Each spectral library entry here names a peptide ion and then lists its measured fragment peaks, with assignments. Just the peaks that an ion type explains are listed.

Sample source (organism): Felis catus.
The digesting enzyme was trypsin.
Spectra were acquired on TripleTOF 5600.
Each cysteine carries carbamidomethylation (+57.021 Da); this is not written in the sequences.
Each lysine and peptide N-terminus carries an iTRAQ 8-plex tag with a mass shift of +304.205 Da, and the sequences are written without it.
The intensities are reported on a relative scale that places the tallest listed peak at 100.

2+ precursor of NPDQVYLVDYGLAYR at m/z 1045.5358
136.077: 2 (immonium Y)
175.119: 5 (y1)
321.160: 1 (y2-NH3)
341.149: 3 (int PDQ)
391.264: 4 (a1)
392.187: 1 (y3-NH3)
409.218: 2 (y3)
419.255: 63 (b1)
516.313: 3 (b2)
579.320: 2 (y5)
631.340: 9 (b3)
742.389: 40 (y6)
759.394: 5 (b4)
830.465: 2 (a5)
857.424: 8 (y7)
858.468: 3 (b5)
956.494: 2 (y8)
1069.587: 3 (y9)
1134.622: 2 (b7)
1232.617: 3 (y10)
1331.716: 2 (y11)
1348.709: 6 (b9)
1442.728: 3 (y12-NH3)
1459.752: 13 (y12)
2090.099: 100 (precursor)
Confidence: 99%

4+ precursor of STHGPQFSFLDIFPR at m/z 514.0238
110.073: 31 (immonium H)
155.082: 13 (int GP)
175.117: 44 (y1)
226.120: 31 (int PQ)
255.146: 55 (y2-NH3)
272.171: 49 (y2)
283.139: 18 (int GPQ)
305.212: 21 (tag ion)
419.233: 49 (y3)
532.316: 100 (y4)
565.288: 28 (b8-NH3(2+))
602.355: 29 (a3)
612.342: 15 (b3-H2O)
630.349: 26 (b3)
647.327: 44 (b9(2+))
647.352: 69 (y5)
687.365: 14 (b4)
760.441: 20 (y6)
784.438: 17 (b5)
912.485: 61 (b6)
1059.552: 14 (b7)
1128.551: 61 (b8-H2O)
1146.606: 15 (b8)
Confidence: 99%

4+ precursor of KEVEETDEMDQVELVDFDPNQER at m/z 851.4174
175.118: 9 (y1)
212.103: 3 (int PN)
229.120: 4 (int EV)
244.091: 5 (int DQ)
245.076: 2 (int DE)
247.075: 2 (int MD)
340.164: 2 (int PNQ)
626.284: 6 (y5-NH3)
643.314: 100 (y5)
758.345: 7 (y6)
866.551: 6 (b2)
905.421: 5 (y7)
907.959: 11 (b10(2+))
965.624: 6 (b3)
1020.439: 12 (y8)
1094.650: 5 (b4)
1119.509: 8 (y9)
1223.725: 6 (b5)
1324.747: 3 (b6)
1439.788: 24 (b7)
1568.827: 23 (b8)
1699.878: 3 (b9)
1942.969: 12 (b11)
Confidence: 99%

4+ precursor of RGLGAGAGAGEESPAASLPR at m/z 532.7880
158.091: 15 (y1-NH3)
175.118: 25 (y1)
240.135: 15 (int PAA)
255.148: 42 (y2-NH3)
272.175: 18 (y2)
327.163: 14 (int SPAA)
408.752: 25 (b6(2+))
444.270: 22 (b7(2+))
461.313: 12 (b1)
472.287: 59 (y4)
537.300: 14 (int PAASLP)
543.320: 58 (y5)
614.353: 66 (y6)
671.410: 17 (b4-NH3)
711.417: 16 (y7)
798.454: 13 (y8)
816.506: 20 (b6)
927.481: 10 (y9)
944.560: 100 (b8)
987.596: 25 (a9)
1015.608: 35 (b9)
1072.608: 34 (b10)
1201.668: 38 (b11)
1330.677: 11 (b12)
Confidence: 99%